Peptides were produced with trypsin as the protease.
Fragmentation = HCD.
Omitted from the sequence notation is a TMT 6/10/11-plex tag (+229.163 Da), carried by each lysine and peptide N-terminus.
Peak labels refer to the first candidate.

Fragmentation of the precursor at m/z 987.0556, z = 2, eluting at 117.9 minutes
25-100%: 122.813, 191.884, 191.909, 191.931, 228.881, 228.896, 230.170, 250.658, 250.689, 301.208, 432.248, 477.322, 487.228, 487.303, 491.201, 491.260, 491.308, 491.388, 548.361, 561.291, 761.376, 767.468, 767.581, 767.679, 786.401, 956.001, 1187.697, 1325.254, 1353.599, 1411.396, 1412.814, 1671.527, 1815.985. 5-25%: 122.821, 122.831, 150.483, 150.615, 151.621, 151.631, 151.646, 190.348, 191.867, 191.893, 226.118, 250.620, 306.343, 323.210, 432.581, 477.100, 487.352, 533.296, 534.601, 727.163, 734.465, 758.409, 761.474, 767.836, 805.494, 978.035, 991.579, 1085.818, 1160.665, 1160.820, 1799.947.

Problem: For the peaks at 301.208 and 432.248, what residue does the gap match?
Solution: Measured gap 131.040 versus residue mass 131.040: a match to methionine (M).

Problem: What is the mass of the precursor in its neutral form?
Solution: First m/z − 1.00728, then × 2: 1972.097 Da.

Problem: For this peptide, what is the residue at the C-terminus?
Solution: Lysine, K.

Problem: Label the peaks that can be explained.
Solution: 477.322 is y2 | 548.361 is y3 | 734.465 is y5 | 805.494 is y6 | 991.579 is y7 | 1187.697 is y9 | 1412.814 is y11 | 301.208 is b1 | 432.248 is b2 | 561.291 is b3 | 786.401 is b5 | 533.296 is a3 | 758.409 is a5 | 978.035 is parent-H2O 2+ | 230.170 is whole tag

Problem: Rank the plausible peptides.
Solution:
1. AMEPQPVWASVATK [0.99]

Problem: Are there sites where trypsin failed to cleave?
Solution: Count: 0.

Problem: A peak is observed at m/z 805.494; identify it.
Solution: At m/z 805.494 the ion is y6, which denotes the last 6 residues (ASVATK), charge 1+.

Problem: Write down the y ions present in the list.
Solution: y2, y3, y5, y6, y7, y9 and y11.

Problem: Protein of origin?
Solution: Glycine/betaine ABC transporter (E6L36_04005, A0AB74ID07), residues 232 to 245; the same sequence is also encoded elsewhere (other genes: 3).